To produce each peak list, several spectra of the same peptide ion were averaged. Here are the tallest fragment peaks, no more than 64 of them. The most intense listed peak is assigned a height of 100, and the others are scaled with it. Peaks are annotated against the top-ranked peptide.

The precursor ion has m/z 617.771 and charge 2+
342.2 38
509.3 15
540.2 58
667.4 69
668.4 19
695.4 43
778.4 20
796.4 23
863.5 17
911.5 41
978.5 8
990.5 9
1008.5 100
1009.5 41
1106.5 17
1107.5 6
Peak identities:
- y(5), 540.2
- y(10), 1106.5
- b(6), 695.4
- b(8), 863.5
- b(9), 978.5
- y(7)-H3PO4, 667.4
- y(8)-H3PO4, 796.4
- y(9)-H3PO4, 911.5
- y(10)-H3PO4, 1008.5
- y(10) 13C, 1107.5
Matches:
- KPDEPKPADS[Phospho]A (99%)
Modified residues: phosphorylation on S10; Elemental formula: C49H80N13O22P; Bond coverage: 4 of 10; Residues whose order the peaks leave open: P2-K6, P7-A8, S10-A11

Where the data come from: Sample species: Zea mays. Fragmentation was carried out by HCD. Fragments were measured at unit resolution, so match them within 0.5 m/z.